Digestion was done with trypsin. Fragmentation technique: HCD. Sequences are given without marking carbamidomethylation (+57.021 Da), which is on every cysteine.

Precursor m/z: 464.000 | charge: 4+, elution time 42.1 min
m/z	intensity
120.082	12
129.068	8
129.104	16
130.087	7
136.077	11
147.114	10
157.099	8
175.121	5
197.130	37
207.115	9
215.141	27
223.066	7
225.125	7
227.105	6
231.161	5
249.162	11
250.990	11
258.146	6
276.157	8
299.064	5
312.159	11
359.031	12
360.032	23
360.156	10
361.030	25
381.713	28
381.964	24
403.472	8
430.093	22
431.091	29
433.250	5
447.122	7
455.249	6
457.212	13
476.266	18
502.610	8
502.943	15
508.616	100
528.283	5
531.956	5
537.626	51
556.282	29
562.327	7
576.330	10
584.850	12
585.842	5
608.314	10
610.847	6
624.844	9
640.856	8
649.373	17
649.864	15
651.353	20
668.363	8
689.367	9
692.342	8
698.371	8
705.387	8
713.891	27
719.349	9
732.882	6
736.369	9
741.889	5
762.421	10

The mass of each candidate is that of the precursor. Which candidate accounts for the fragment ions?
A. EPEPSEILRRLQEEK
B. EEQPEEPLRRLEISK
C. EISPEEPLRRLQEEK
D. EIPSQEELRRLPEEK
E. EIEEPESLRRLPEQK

(C)
b and y ion matches: 3 for A, 4 for B, 10 for C, 6 for D and 2 for E.

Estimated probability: 90%
Matched peaks: y1-H2O at 129.104, y1-NH3 at 130.087, y1 at 147.114, a2 at 215.141, b2-H2O at 225.125, y2-H2O at 258.146, y2 at 276.157, b3-H2O at 312.159, y12++++ at 381.713, y12++++ iso1 at 381.964, y13++++ at 403.472, y10+++ at 433.250, y11+++ at 476.266, y12+++ at 508.616, y13+++ at 537.626, y9-NH3++ at 576.330, y9++ at 584.850, y10-NH3++ at 640.856, y10++ at 649.373, y11++ at 713.891, y12++ at 762.421